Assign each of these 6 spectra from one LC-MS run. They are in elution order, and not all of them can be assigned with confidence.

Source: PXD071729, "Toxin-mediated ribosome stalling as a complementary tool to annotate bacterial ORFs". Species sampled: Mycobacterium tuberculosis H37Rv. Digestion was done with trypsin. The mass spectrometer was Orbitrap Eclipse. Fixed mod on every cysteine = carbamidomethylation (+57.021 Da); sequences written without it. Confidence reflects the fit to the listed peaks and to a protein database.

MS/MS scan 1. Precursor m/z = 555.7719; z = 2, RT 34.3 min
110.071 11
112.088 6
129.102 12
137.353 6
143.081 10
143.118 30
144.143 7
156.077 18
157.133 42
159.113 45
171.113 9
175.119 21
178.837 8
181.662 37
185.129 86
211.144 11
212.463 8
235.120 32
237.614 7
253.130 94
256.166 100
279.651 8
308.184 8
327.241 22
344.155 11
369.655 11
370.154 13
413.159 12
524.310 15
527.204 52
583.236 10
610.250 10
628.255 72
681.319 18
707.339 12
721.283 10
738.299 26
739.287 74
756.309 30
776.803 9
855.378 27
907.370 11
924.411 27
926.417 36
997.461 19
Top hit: IAAVQTGGCPH
Match confidence: 0.99
Explained intensity: 70%
Species: Mycobacterium tuberculosis
Labelled peaks: 110.07 -> imm H | 143.08 -> AA internal | 143.12 -> AV-CO internal | 156.08 -> y(1) | 157.13 -> a(2) | 171.11 -> AV internal | 185.13 -> b(2) | 235.12 -> y(2)-H2O | 253.13 -> y(2) | 256.17 -> b(3) | 344.16 -> QTGG internal | 369.66 -> y(7)-H2O²⁺ | 413.16 -> y(3) | 527.20 -> y(5) | 628.26 -> y(6) | 738.30 -> y(7)-H2O | 739.29 -> y(7)-NH3 | 756.31 -> y(7) | 855.38 -> y(8) | 926.42 -> y(9) | 997.46 -> y(10)

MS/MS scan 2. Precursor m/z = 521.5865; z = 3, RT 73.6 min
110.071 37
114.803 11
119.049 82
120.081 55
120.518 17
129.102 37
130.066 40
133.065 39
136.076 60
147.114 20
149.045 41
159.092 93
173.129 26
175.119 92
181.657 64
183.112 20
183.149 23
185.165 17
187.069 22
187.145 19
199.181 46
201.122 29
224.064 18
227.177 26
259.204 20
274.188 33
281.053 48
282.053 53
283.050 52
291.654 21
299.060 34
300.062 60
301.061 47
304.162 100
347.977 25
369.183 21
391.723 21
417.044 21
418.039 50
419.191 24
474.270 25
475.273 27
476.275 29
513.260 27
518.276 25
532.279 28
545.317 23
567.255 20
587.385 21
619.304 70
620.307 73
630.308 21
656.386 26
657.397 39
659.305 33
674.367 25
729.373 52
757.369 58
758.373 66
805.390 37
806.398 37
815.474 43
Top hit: SGERPMVWSLDER selected as M+1
Match confidence: 0.99
Explained intensity: 31%
Species: Mycobacterium tuberculosis
Labelled peaks: 159.09 -> imm W | 175.12 -> y(1) | 304.16 -> y(2) | 419.19 -> y(3) | 532.28 -> y(4) | 619.30 -> y(5) | 620.31 -> y(5) 13C | 729.37 -> a(7) | 757.37 -> b(7) | 758.37 -> b(7) 13C | 805.39 -> y(6) | 806.40 -> y(6) 13C

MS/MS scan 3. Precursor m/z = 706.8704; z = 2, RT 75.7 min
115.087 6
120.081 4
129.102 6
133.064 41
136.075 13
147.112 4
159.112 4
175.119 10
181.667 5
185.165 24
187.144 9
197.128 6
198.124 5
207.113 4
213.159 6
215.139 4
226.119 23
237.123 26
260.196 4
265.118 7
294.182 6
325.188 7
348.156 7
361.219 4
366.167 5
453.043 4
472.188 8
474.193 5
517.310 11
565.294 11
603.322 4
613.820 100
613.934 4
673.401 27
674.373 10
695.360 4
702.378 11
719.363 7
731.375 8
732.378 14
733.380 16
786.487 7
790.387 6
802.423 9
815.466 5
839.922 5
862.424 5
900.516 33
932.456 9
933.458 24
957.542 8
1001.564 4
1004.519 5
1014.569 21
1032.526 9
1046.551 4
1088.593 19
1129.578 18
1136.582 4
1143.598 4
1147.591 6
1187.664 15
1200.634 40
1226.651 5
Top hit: SVPPVMQAAAAASGR
Match confidence: 0.99
Explained intensity: 26%
Species: Mycobacterium tuberculosis
Labelled peaks: 159.11 -> a(2) | 175.12 -> y(1) | 294.18 -> VPP internal | 565.29 -> y(12)²⁺ | 603.32 -> y(7) | 613.82 -> y(13)²⁺ | 802.42 -> y(9) | 933.46 -> y(10) | 1032.53 -> y(11) | 1129.58 -> y(12)

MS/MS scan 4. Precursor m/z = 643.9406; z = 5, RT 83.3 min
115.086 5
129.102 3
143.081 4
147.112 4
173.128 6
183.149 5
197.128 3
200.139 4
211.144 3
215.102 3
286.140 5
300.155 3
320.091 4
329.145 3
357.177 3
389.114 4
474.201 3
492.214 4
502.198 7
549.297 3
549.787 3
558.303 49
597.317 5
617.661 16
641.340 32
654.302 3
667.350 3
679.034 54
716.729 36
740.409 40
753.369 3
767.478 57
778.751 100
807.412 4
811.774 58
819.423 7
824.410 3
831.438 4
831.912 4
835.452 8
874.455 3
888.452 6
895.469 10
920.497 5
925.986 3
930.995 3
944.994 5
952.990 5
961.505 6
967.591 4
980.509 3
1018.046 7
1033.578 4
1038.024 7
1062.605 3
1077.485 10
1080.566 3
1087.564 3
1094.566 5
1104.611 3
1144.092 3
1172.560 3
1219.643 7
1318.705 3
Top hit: no reliable match

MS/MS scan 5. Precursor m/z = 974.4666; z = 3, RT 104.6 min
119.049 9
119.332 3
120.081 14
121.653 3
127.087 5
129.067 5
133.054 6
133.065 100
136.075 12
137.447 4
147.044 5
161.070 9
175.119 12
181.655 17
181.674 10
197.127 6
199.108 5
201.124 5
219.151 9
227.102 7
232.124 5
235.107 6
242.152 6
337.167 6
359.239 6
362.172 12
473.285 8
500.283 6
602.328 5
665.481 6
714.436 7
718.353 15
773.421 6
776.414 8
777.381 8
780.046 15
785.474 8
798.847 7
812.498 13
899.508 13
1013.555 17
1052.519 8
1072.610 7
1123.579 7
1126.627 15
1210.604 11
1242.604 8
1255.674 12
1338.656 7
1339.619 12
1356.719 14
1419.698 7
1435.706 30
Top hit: VFDAAQIDDSFYLPQSAFENPDFKR selected as M+1
Match confidence: 0.90
Explained intensity: 24%
Species: Mycobacterium tuberculosis
Labelled peaks: 120.08 -> imm F | 136.08 -> imm Y | 175.12 -> y(1) | 219.15 -> a(2) | 362.17 -> b(3) | 718.35 -> y(12)²⁺ | 776.41 -> y(6) | 1052.52 -> y(8) | 1210.60 -> y(10) | 1338.66 -> y(11) | 1435.71 -> y(12)

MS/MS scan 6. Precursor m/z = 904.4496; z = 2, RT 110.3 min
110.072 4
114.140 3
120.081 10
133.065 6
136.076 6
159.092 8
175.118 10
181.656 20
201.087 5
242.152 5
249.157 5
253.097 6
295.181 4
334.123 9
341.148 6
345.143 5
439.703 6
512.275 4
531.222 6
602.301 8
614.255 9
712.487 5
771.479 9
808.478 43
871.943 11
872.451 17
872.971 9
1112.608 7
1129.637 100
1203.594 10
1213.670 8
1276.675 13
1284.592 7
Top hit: SGAEWM[+15.9949]PNFIELLQR selected as M+1
Match confidence: 0.85
Explained intensity: 51%
Species: Mycobacterium tuberculosis
Labelled peaks: 120.08 -> imm F | 159.09 -> imm W | 175.12 -> y(1) | 201.09 -> AE internal | 242.15 -> LQ internal | 334.12 -> WM[+15.9949] internal | 345.14 -> b(4) | 531.22 -> b(5) | 614.26 -> b(6)-CH4SO | 771.48 -> y(6) | 1112.61 -> y(9)-NH3 | 1129.64 -> y(9) | 1276.68 -> y(10)